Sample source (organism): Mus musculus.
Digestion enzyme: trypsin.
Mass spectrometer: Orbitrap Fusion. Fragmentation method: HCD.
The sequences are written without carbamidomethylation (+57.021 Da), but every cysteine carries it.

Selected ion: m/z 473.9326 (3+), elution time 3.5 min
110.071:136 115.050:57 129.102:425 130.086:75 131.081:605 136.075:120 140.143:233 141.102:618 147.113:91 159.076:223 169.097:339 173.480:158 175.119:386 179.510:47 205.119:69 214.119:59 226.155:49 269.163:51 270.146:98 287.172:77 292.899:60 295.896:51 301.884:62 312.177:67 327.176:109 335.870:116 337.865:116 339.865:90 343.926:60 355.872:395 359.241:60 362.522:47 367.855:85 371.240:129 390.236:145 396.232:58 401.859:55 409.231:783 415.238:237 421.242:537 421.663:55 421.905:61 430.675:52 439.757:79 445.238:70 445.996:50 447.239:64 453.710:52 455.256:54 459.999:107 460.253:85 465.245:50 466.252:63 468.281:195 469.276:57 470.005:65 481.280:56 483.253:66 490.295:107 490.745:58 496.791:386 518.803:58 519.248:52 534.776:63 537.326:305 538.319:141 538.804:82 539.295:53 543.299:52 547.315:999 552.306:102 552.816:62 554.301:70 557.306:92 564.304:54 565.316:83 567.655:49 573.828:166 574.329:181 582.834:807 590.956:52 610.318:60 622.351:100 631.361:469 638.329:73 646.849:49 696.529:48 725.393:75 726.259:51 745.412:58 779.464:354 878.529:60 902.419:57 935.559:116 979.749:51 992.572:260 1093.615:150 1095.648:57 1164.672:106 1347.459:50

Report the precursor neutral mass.
By the relation M = (m/z − 1.00728) × 3, M is 1418.776 Da.

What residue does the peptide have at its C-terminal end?
It is arginine (R).

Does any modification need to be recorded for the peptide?
Yes, the following: a diglycine remnant of ubiquitin on K9.

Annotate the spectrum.
y(1) at 175.119, y(2) at 312.177, y(3) at 409.231, y(3)++ at 205.119, y(4) at 537.326, y(4)++ at 269.163, y(5) at 779.464, y(5)++ at 390.236, y(6) at 878.529, y(7) at 935.559, y(7)++ at 468.281, y(8) at 992.572, y(8)++ at 496.791, y(9) at 1093.615, y(9)++ at 547.315, y(10)++ at 582.834, y(11)++ at 631.361, y(11)+++ at 421.242, b(2) at 159.076, y(9)-NH3++ at 538.804, y(10)-H2O++ at 573.828, y(11)-H2O++ at 622.351, a(2) at 131.081, int(GG) at 115.050, int(AP-CO) at 141.102, int(AP) at 169.097, int(GGV) at 214.119, int(KP) at 226.155, int(PAT) at 270.146, int(K[GG]K) at 371.240, int(PATGGV) at 483.253, H immonium at 110.071, y(10)-H2O++ 13C at 574.329

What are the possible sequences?
SAPATGGVK[GG]KPHR
Chance of being right: 98%